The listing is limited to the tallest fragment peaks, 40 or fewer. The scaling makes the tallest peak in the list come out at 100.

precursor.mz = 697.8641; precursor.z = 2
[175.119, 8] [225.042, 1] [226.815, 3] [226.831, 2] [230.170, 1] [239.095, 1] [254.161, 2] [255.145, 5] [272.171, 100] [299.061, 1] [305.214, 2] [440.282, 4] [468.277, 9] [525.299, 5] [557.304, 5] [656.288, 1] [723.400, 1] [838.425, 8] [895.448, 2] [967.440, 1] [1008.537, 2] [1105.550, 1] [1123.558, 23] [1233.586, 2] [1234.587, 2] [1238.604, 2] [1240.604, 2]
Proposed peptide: [TMTpro]-YGPTDGLDPR 99%
Molecular formula: C55[13C]7H96N14[15N]2O20 | Precursor mass error: -1.9 ppm | Bonds covered: 8 of 9 | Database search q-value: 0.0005 | Source protein: Putative UVB-resistance protein (Bd2486, Q6MKB8) | Protein positions: 737-746 | Taxon: Bdellovibrio bacteriovorus | Order not fixed by the main ion series: P3-T4
Ion assignments: y1 (175.119) | y2-H2O (254.161) | y2-NH3 (255.145) | y2 (272.171) | cleaved tag (305.214) | a1 (440.282) | b1 (468.277) | b2 (525.299) | y5 (557.304) | b4 (723.400) | b5 (838.425) | b6 (895.448) | b7 (1008.537) | b8-H2O (1105.550) | b8 (1123.558)

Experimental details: The sample originates from Bdellovibrio bacteriovorus HD100. Conditions of this sample: strain: HD100 and K-12 MG1655; material: cell pellet; genotype: wild type; medium: Ca/HEPES buffer. Enzyme used for proteolysis: trypsin. The mass spectrometer was Orbitrap Fusion Lumos.